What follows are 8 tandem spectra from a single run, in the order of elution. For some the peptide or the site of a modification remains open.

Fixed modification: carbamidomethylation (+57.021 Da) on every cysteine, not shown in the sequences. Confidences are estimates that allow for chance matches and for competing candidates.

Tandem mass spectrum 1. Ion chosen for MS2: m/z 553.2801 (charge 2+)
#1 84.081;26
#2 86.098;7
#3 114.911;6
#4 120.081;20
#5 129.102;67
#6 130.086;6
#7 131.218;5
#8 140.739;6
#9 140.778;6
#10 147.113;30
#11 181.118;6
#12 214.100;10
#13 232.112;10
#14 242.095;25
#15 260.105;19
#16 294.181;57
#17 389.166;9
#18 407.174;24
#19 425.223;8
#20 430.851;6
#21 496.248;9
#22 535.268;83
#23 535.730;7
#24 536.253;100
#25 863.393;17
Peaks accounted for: none made
Interpretation: no peptide assigned

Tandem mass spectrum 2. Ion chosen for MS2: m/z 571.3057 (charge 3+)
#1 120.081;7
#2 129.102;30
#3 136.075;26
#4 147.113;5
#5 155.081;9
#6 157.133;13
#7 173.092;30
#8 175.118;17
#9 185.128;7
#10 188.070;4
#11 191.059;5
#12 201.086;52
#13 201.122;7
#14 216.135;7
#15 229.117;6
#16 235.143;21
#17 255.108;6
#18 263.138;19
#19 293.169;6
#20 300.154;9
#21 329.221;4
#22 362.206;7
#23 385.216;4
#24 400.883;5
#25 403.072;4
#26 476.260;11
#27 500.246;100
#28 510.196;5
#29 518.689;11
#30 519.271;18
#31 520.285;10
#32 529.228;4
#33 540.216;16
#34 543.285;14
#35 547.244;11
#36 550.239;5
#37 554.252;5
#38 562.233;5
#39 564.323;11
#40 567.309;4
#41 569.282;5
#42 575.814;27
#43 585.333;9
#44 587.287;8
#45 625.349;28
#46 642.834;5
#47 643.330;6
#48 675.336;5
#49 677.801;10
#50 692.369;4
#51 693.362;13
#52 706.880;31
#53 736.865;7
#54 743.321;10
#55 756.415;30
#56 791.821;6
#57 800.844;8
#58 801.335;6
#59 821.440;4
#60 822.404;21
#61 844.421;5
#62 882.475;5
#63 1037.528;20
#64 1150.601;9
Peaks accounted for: none made
Interpretation: not identified

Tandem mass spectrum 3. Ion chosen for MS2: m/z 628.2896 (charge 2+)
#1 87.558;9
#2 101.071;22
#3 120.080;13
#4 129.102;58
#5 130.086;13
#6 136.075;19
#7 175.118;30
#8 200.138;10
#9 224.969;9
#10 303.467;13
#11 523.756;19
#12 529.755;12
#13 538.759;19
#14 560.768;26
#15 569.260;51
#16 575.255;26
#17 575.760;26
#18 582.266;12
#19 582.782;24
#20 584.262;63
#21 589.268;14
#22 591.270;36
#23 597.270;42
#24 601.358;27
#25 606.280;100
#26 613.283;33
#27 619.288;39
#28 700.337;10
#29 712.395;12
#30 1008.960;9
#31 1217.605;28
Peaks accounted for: none made
Interpretation: not identified

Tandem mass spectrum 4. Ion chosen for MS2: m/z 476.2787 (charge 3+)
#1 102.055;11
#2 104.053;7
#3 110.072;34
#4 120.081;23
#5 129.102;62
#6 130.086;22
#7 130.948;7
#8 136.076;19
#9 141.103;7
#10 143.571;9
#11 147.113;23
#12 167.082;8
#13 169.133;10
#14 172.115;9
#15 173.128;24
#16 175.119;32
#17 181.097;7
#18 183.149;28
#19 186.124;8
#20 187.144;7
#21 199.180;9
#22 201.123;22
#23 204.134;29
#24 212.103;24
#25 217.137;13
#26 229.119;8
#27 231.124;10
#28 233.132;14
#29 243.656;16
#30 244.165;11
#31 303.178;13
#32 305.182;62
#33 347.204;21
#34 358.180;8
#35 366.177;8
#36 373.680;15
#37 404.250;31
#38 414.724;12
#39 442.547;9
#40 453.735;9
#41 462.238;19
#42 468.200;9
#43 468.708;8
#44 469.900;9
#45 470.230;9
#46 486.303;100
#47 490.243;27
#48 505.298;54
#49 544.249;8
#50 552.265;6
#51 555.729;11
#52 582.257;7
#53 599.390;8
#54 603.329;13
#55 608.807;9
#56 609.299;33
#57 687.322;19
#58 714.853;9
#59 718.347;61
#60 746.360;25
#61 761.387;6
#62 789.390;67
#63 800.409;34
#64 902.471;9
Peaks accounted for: none made
Interpretation: unknown

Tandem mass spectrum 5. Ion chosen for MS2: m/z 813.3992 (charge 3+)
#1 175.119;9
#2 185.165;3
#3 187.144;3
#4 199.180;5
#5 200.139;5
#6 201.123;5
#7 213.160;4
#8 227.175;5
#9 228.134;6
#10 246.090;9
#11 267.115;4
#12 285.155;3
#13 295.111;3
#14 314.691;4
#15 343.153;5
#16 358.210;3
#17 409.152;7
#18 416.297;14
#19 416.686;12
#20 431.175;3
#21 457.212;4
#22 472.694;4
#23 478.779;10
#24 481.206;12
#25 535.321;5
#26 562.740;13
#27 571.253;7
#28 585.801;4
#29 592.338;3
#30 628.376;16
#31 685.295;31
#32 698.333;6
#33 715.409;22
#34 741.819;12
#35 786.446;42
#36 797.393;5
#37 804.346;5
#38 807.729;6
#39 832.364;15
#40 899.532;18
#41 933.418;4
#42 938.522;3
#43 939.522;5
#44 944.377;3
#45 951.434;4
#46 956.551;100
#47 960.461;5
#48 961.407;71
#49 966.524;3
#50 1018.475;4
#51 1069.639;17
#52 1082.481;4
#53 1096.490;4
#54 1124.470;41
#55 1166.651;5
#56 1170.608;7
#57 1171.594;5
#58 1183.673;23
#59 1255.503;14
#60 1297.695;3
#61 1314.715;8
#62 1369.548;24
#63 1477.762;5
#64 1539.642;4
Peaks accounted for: none made
Interpretation: unidentified
Several fragments fit a peptide of similar m/z: MLDVNNFEYMNIGLASPDKIR [z=3] - y1 175.119, y3 416.297, y5 628.376, y6 715.409, y7 786.446, y8 899.532, y9 956.551, y10 1069.639, y11 1183.673, y12 1314.715

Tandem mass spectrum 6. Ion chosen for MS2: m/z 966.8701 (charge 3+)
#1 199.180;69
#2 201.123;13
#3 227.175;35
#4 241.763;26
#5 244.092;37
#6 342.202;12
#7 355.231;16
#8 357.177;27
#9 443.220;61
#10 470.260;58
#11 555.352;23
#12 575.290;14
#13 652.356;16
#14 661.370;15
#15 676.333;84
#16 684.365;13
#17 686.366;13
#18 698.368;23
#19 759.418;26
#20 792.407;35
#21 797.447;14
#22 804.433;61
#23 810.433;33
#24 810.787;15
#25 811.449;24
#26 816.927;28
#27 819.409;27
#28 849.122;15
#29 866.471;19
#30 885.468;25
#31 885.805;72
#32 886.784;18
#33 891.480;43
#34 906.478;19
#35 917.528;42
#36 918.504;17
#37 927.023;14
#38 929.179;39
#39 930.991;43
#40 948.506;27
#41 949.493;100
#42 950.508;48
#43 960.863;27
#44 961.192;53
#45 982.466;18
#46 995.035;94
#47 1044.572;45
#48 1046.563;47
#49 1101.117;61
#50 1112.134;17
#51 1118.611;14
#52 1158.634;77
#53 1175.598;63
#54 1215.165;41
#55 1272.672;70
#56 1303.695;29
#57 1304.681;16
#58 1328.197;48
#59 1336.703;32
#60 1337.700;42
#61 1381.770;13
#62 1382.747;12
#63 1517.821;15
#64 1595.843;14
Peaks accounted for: none made
Interpretation: no reliable match

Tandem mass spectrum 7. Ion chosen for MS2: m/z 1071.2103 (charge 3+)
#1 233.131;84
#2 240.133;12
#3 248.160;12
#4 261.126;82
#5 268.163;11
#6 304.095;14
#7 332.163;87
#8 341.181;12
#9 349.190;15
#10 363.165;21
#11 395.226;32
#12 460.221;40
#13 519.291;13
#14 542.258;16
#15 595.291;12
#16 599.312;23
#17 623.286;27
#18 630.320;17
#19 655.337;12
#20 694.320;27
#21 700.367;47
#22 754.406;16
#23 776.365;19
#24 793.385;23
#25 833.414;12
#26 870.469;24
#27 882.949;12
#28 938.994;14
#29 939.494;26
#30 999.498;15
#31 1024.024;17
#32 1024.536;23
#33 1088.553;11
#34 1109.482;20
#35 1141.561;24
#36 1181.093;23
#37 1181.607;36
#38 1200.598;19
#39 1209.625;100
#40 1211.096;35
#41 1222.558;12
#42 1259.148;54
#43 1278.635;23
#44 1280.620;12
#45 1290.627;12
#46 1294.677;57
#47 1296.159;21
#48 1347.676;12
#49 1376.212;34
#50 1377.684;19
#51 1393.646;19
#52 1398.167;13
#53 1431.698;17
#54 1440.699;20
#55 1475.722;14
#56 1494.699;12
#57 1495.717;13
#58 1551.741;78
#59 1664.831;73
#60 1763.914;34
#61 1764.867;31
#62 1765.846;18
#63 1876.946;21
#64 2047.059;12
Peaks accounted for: none made
Interpretation: none found

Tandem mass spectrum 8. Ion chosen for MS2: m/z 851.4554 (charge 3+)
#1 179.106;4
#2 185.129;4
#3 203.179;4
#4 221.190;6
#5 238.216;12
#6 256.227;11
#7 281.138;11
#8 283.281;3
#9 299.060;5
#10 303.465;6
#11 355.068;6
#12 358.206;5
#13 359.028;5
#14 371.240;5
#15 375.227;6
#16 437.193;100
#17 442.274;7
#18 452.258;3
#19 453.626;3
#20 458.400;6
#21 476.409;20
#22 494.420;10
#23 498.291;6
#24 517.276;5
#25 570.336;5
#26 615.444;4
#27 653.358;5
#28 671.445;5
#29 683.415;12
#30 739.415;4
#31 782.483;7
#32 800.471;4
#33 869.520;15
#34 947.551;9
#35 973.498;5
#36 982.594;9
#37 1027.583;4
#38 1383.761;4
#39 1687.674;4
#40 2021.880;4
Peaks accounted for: none made
Interpretation: none found

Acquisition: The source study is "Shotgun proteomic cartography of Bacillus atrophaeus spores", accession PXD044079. The specimen is from Bacillus atrophaeus ATCC 9372. Conditions of this sample: strain: ATCC 9372; material: spores; extract: SDS-PAGE single band, trypsin digest. Cleavage enzyme: trypsin. Acquisition instrument: Q Exactive HF.